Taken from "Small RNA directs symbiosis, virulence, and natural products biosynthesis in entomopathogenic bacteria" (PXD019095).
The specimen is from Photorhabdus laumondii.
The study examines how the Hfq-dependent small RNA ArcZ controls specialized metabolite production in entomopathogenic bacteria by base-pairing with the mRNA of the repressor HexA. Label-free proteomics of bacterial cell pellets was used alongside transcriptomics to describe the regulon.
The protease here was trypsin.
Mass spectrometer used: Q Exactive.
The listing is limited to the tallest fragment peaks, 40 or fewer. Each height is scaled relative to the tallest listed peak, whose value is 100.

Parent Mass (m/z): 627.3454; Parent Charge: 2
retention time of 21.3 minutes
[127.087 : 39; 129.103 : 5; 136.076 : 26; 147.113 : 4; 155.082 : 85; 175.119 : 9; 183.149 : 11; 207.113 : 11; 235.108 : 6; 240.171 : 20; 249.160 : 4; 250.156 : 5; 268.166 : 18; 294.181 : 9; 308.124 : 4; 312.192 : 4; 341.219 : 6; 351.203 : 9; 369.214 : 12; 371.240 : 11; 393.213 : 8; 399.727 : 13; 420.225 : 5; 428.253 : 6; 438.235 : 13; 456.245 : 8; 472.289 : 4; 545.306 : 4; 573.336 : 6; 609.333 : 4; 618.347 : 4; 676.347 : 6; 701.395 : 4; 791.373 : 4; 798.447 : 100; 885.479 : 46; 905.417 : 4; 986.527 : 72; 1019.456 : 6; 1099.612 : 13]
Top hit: GPITSPQTTPVR (confidence 99%)
PTMs: none | Chemical formula: C54H92N16O18 | Theoretical neutral mass: 1252.6776 Da | Matched intensity: 82% | Bonds covered: 9 of 11 | Protein: Fatty acid biosynthesis protein FabY (fabY, A0A6L9JHV1) | Taxon: Photorhabdus laumondii | Residues the ladder does not order: G1-P2, P10-V11
Peak identities: {"127.087": "a2", "155.082": "b2", "175.119": "y1", "240.171": "a3", "250.156": "b3-H2O", "268.166": "b3", "294.181": "int PIT-H2O", "312.192": "int PIT", "341.219": "a4", "351.203": "y6²⁺", "369.214": "b4", "371.240": "y3", "399.727": "y7²⁺", "428.253": "a5", "438.235": "b5-H2O", "456.245": "b5", "472.289": "y4", "573.336": "y5", "618.347": "prec-H2O²⁺", "701.395": "y6", "798.447": "y7", "885.479": "y8", "986.527": "y9", "1099.612": "y10"}
Further peaks fit a co-eluting peptide: YANNDMQELR, 2+, precursor 627.28. Ions: b2 235.108, y4 545.306, y5 676.347, y6 791.373, y7 905.417, y8 1019.456